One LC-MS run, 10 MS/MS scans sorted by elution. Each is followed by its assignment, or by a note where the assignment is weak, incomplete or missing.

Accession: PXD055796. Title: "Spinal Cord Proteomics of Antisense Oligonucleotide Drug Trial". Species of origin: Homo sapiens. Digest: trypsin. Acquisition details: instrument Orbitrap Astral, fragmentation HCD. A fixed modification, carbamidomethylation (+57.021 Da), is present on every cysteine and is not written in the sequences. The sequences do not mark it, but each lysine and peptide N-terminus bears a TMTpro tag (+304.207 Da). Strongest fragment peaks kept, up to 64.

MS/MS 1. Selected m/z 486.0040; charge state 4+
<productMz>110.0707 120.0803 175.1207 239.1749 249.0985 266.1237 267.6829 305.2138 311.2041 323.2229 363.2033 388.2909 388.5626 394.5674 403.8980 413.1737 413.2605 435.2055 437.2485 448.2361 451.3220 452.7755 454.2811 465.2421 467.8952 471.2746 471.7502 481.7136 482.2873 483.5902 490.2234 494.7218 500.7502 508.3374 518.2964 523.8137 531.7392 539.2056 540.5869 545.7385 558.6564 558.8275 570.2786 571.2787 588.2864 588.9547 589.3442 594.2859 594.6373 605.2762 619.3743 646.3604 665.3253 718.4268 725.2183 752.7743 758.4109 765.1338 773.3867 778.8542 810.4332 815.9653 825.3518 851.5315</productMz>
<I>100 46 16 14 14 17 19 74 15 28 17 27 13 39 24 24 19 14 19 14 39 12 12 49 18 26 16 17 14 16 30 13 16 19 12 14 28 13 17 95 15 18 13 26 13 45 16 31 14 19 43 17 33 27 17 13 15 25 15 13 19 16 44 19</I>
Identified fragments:
mz,ion
110.0707,imm H
120.0803,imm F
305.2138,whole tag
437.2485,a1
451.3220,y1
465.2421,b1
481.7136,b5²⁺
508.3374,y2
545.7385,b6²⁺
558.8275,y7²⁺
594.2859,b2
665.3253,b3
825.3518,b4
851.5315,y5
Candidate peptides: {"CEACHQFIT[Dehydrated]GK": "fairly high"}
Elemental formula: C72[13C]14H135N19[15N]4O23S2 | Calculated mass: 1939.9894 Da | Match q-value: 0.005 | Precursor neutral mass: 1939.987 Da | Order not fixed by the main ion series: F7-T9

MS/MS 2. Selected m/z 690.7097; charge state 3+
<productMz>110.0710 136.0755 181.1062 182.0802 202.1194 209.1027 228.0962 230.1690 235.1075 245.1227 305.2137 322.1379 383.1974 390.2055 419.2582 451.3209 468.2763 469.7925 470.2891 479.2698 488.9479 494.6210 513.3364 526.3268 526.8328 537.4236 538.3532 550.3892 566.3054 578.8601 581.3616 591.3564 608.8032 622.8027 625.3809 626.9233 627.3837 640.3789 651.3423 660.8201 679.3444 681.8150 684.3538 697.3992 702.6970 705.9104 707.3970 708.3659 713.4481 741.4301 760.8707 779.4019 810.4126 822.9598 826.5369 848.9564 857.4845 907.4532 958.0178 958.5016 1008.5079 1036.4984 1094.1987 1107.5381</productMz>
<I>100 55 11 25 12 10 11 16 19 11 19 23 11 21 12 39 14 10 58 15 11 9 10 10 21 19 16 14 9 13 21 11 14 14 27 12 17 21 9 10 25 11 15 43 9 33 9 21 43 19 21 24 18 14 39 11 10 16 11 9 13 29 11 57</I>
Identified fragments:
mz,ion
110.0710,imm H
136.0755,imm Y
181.1062,int AH-CO
209.1027,int AH
305.2137,whole tag
419.2582,b1
451.3209,y1
550.3892,y2
622.8027,b9²⁺
651.3423,b3
679.3444,b10²⁺
708.3659,b4
713.4481,y3
760.8707,b11²⁺
779.4019,b5
810.4126,b12²⁺
826.5369,y4
907.4532,b6
1008.5079,a7
1036.4984,b7
1107.5381,b8
Candidate peptides: {"NTMGAQEAHIYVK": "fairly high"}
Elemental formula: C79[13C]14H150N20[15N]4O26S | Calculated mass: 2069.1225 Da | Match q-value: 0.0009 | Precursor neutral mass: 2069.107 Da | Order not fixed by the main ion series: T2-M3

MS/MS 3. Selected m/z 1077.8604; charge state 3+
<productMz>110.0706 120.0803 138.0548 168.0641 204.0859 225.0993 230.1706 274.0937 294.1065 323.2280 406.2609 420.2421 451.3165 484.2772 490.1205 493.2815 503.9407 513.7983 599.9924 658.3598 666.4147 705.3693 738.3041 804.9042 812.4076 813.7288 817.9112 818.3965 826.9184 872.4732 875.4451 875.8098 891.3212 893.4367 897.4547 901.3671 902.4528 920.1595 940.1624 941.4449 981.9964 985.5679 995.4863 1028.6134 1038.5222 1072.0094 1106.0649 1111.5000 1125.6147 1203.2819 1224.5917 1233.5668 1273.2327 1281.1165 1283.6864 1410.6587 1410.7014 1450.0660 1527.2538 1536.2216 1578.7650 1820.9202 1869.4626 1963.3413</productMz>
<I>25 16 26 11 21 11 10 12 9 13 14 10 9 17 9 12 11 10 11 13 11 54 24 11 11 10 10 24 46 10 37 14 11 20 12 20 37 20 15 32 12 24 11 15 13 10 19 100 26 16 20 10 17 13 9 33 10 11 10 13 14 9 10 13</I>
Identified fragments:
mz,ion
110.0706,imm H
225.0993,int SH
406.2609,b1
484.2772,b6-H2O²⁺
493.2815,b6²⁺
658.3598,b3
705.3693,b10²⁺
738.3041,y6
817.9112,b12-H2O²⁺
818.3965,b12-NH3²⁺
826.9184,b12²⁺
872.4732,b5
875.4451,b13²⁺
901.3671,y7
902.4528,b14-NH3²⁺
985.5679,b6
995.4863,b15-NH3²⁺
1111.5000,y9
1125.6147,b8-H2O
1224.5917,y10
1410.6587,y11
1578.7650,y13
1820.9202,b14
Candidate peptides: {"THDLTLASHEENPAWLPLYGSVCCR via the M+1 peak": "high"}
Elemental formula: C135[13C]7H217N37[15N]2O43S2 | Calculated mass: 3229.5609 Da | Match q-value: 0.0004 | Precursor neutral mass: 3230.559 Da (M+1 peak) | Order not fixed by the main ion series: H2-D3, L4-T5, A7-E10, E11-N12, P17-L18, G20-R25

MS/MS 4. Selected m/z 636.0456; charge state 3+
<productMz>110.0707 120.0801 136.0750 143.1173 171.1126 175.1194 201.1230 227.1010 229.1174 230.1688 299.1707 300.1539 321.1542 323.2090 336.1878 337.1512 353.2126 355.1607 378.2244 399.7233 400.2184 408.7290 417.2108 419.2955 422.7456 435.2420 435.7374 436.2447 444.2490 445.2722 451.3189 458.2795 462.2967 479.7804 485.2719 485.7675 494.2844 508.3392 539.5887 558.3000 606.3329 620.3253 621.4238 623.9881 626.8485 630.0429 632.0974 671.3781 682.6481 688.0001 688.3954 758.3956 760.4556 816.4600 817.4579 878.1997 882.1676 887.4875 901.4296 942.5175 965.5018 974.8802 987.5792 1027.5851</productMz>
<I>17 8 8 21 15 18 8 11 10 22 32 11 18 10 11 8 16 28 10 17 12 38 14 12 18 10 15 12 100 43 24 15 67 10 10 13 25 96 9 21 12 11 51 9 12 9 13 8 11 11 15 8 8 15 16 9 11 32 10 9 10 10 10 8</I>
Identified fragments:
mz,ion
143.1173,int AV-CO
171.1126,int AV
201.1230,int VE-CO
227.1010,int PE
229.1174,int VE
299.1707,int QAV
300.1539,int AVE
336.1878,b3-NH3²⁺
337.1512,int PEQ-H2O
355.1607,int PEQ
399.7233,b4-H2O²⁺
400.2184,b4-NH3²⁺
408.7290,b4²⁺
435.2420,b5-H2O²⁺
435.7374,b5-NH3²⁺
444.2490,b5²⁺
451.3189,y1
462.2967,b1
485.2719,b6-NH3²⁺
508.3392,y2
558.3000,b7²⁺
621.4238,y3
630.0429,parent-H2O³⁺
688.3954,b3
816.4600,b4
887.4875,b5
Candidate peptides: {"R[Deamidated]PEQAVEAVLGK": "fairly high"}
Elemental formula: C72[13C]14H146N18[15N]4O25 | Calculated mass: 1905.1181 Da | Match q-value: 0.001 | Precursor neutral mass: 1905.115 Da | Order not fixed by the main ion series: P2-E3, V6-E7, A8-V9

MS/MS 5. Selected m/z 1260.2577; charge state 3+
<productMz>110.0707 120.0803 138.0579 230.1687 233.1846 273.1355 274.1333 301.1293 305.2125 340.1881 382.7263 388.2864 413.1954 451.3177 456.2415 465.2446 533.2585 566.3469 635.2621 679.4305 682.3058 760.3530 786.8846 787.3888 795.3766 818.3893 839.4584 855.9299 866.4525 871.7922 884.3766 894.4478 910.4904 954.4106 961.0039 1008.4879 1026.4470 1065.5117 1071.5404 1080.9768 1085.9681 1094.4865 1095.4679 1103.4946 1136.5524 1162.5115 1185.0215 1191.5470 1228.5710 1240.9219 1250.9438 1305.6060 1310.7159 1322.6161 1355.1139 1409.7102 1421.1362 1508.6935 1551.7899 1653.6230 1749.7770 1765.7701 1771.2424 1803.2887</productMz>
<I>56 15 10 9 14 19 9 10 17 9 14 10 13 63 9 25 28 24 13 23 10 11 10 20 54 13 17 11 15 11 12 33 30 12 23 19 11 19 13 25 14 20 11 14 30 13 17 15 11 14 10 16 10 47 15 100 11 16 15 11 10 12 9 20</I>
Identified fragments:
mz,ion
110.0707,imm H
120.0803,imm F
273.1355,int HY-CO
301.1293,int HY
305.2125,whole tag
340.1881,int PEL
413.1954,int FQH
451.3177,y1
465.2446,b1
566.3469,y2
679.4305,y3
682.3058,b3
786.8846,y10²⁺
787.3888,y10²⁺ 13C
795.3766,b4
839.4584,y4
866.4525,a5
894.4478,b5
910.4904,y5
1008.4879,b6
1065.5117,b7
1094.4865,b17-H2O²⁺
1103.4946,b17²⁺
1136.5524,b8
1185.0215,b18²⁺
1228.5710,y17²⁺
1305.6060,b10-NH3
1322.6161,b10
1409.7102,y9
1508.6935,b11
Candidate peptides: {"CCGLVNGAADWGNNFQHYPELCACLDK via the M+1 peak": "high"}
Elemental formula: C150[13C]14H247N41[15N]4O49S4 | Calculated mass: 3776.7453 Da | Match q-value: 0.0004 | Precursor neutral mass: 3777.751 Da (M+1 peak) | Order not fixed by the main ion series: C2-G3, A9-D10, G12-H17, P19-C22

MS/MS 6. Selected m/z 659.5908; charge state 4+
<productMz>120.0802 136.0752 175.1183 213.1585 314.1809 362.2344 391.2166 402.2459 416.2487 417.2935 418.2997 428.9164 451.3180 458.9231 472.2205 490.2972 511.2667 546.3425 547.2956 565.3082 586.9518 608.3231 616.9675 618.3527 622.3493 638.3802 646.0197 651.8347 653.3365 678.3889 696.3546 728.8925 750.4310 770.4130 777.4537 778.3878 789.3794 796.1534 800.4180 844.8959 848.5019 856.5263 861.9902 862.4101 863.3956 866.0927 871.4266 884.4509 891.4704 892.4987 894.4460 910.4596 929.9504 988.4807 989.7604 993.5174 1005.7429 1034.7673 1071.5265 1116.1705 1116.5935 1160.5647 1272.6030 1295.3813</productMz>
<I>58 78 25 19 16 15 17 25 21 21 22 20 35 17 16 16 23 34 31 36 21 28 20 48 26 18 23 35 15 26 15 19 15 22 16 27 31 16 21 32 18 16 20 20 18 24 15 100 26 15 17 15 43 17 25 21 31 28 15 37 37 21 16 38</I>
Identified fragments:
mz,ion
136.0752,imm Y
175.1183,y1
314.1809,y3-NH3
402.2459,y4
490.2972,b2
565.3082,y5
618.3527,b3
678.3889,y6
770.4130,y14²⁺
777.4537,y7
848.5019,y8
884.4509,y16²⁺
Candidate peptides: {"QGQYSPMAIEEQVAVIYAGVR with a sodium ion in place of a proton (+21.982 Da) (unlocalised)": "fairly high"}
Precursor neutral mass: 2634.334 Da

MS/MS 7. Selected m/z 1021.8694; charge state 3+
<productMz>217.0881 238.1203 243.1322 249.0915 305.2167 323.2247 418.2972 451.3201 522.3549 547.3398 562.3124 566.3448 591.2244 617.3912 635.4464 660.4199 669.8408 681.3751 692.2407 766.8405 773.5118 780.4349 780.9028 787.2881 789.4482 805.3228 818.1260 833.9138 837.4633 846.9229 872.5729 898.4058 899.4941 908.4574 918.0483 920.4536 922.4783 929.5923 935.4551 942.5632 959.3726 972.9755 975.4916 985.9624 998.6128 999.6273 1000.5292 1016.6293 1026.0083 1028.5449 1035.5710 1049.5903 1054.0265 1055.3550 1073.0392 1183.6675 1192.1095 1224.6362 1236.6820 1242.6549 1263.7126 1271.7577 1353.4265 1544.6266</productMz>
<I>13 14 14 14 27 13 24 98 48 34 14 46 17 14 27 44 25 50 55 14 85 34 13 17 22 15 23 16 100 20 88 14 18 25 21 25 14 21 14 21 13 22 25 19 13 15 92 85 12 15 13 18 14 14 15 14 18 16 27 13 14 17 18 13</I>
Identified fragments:
mz,ion
243.1322,int EL
305.2167,whole tag
418.2972,b1
451.3201,y1
547.3398,b2
566.3448,y2
660.4199,b3
681.3751,y3
692.2407,int PASCM[Oxidation]E
773.5118,b4
780.4349,y4
837.4633,y5
872.5729,b5
929.5923,b6
998.6128,b7-H2O
1000.5292,y6
1016.6293,b7
1224.6362,y8-H2O
1242.6549,y8
1271.7577,b10
Candidate peptides: {"LELLVGSPASCM[Oxidation]ELELYGVDDK via the M+1 peak": "fairly high"}
Elemental formula: C122[13C]14H222N26[15N]4O44S2 | Calculated mass: 3061.5849 Da | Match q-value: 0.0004 | Precursor neutral mass: 3062.586 Da (M+1 peak) | Order not fixed by the main ion series: P8-S10, C11-L14, E15-L16

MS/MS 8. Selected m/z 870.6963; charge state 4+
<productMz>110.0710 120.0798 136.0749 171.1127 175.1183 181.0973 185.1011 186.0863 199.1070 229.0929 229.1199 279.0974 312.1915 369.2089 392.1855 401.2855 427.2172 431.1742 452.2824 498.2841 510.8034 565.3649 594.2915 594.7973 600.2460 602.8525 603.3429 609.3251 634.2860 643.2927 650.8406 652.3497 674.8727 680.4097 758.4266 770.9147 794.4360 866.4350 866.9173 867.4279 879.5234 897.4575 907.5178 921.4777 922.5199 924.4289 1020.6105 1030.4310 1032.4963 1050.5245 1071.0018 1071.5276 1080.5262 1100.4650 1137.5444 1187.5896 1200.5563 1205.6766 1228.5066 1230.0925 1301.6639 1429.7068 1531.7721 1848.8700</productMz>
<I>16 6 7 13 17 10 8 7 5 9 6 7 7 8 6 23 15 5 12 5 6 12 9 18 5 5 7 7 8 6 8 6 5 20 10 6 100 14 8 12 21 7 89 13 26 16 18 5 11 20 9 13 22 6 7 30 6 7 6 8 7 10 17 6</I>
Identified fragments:
mz,ion
110.0710,imm H
120.0798,imm F
136.0749,imm Y
171.1127,int GL
175.1183,y1
181.0973,int PT-H2O
186.0863,int AN
199.1070,int PT
229.0929,int NN
229.1199,int LD
312.1915,int PTL
401.2855,y3
427.2172,int PTLD
452.2824,b1
565.3649,b2
594.2915,y9²⁺
594.7973,y9²⁺ 13C
650.8406,y10²⁺
758.4266,y6
794.4360,b5
866.9173,y14²⁺
879.5234,a6
907.5178,b6
921.4777,y7
924.4289,y15²⁺
1020.6105,b7
1032.4963,y8-H2O
1050.5245,y8
1071.0018,y18-H2O²⁺
1071.5276,y18-NH3²⁺
1187.5896,y9
1205.6766,b9
1429.7068,y11
Candidate peptides: {"FLDGGLLANNPTLDAMTEIHEYNQDLIR via the M+2 peak": "fairly high"}
Elemental formula: C147[13C]7H242N38[15N]2O49S | Calculated mass: 3476.7571 Da | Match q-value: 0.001 | Precursor neutral mass: 3478.756 Da (M+2 peak) | Order not fixed by the main ion series: D3-G5, A8-N9, N10-L13, A15-T17, N23-D25

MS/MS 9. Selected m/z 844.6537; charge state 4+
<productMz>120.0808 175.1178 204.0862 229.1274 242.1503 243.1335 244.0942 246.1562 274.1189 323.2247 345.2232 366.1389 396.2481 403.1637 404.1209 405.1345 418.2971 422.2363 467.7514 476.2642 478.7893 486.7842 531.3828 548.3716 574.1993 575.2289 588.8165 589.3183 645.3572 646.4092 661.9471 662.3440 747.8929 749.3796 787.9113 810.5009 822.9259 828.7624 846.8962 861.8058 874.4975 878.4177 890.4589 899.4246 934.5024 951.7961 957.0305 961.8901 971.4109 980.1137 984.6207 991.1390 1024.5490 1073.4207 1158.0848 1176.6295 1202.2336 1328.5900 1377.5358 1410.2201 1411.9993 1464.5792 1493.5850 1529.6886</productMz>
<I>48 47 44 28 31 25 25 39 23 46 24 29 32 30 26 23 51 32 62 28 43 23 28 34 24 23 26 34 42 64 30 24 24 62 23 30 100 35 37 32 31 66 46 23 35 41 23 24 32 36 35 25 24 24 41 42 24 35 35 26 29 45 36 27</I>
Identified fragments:
mz,ion
120.0808,imm F
175.1178,y1
229.1274,y2-NH3
246.1562,y2
345.2232,y3
403.1637,int CLE
404.1209,int DQC
418.2971,b1
476.2642,y4
531.3828,b2
646.4092,b3
662.3440,y5
749.3796,y6
878.4177,y7
934.5024,b5
1176.6295,b7
Candidate peptides: {"ILDQCLELQMFQGNCDQVESWMVAR via the M+1 peak": "high"}
Elemental formula: C138[13C]7H229N37[15N]2O45S4 | Calculated mass: 3373.5888 Da | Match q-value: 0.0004 | Precursor neutral mass: 3374.586 Da (M+1 peak) | Order not fixed by the main ion series: Q4-C5, L6-E7, L8-V18

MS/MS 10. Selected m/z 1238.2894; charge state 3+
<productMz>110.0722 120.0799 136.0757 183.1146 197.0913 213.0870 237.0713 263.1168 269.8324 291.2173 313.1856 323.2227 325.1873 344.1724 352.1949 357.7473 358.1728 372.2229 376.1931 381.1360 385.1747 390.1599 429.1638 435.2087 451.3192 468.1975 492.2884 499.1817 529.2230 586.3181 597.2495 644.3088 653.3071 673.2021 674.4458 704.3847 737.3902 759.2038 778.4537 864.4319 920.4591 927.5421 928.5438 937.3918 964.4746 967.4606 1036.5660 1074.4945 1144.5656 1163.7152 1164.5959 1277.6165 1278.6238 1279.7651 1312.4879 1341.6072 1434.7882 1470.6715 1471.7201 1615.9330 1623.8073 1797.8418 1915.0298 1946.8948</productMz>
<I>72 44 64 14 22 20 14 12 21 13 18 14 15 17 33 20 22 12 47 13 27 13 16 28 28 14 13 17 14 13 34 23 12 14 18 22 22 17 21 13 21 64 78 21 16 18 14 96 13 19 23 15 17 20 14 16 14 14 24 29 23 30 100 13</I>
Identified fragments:
mz,ion
120.0799,imm F
344.1724,y2-NH3
927.5421,y8
928.5438,y8 13C
1277.6165,b9-CH4SO
1278.6238,b9-CH4SO 13C
1341.6072,b9
1470.6715,b10
1615.9330,y14
1797.8418,b13
1915.0298,y17
Candidate peptides: {"QM[Oxidation]STSEELDEMPVPDSESVFIIPGSVLLWR via the M+1 peak": "very low"}
Precursor neutral mass: 3711.846 Da (M+1 peak)